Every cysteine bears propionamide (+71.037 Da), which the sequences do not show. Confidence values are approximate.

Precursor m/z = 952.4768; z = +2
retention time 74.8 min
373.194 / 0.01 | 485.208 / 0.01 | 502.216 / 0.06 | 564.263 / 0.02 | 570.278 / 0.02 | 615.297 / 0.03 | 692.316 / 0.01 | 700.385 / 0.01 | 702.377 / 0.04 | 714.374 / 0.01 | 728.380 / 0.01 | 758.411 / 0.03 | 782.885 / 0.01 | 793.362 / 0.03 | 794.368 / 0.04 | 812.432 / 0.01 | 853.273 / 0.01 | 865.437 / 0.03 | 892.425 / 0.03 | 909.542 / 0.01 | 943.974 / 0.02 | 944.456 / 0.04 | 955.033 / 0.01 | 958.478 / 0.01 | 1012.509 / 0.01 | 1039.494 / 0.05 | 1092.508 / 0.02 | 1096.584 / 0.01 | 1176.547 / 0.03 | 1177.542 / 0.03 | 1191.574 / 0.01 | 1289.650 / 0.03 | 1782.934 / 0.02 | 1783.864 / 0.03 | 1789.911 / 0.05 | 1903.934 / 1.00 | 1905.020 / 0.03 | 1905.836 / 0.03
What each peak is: 564.263 y4, 692.316 y5, 793.362 y6, 892.425 y7, 1039.494 y8, 1176.547 y9, 1289.650 y10, 758.411 y12(2+), 502.216 b5, 615.297 b6, 728.380 b7, 865.437 b8, 1012.509 b9, 700.385 a7, 943.974 p-NH3(2+), 1903.934 p, 1177.542 y9 13C
Possible sequences:
* DGSELILHFVTQCNTR - secure, 99%
Mods: only the fixed ones
Chemical formula: C81H130N24O27S
Precursor mass error: +7.0 ppm
Cleavages seen: 9 of 15
Source protein: Ubiquinone biosynthesis protein COQ9, mitochondrial (COQ9, O75208)
Organism: Homo sapiens
Neutral mass: 1902.939 Da

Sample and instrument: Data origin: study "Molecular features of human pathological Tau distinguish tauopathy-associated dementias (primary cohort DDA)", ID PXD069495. The origin of the sample is Homo sapiens. The sample was digested using trypsin. The mass spectrometer was timsTOF Pro.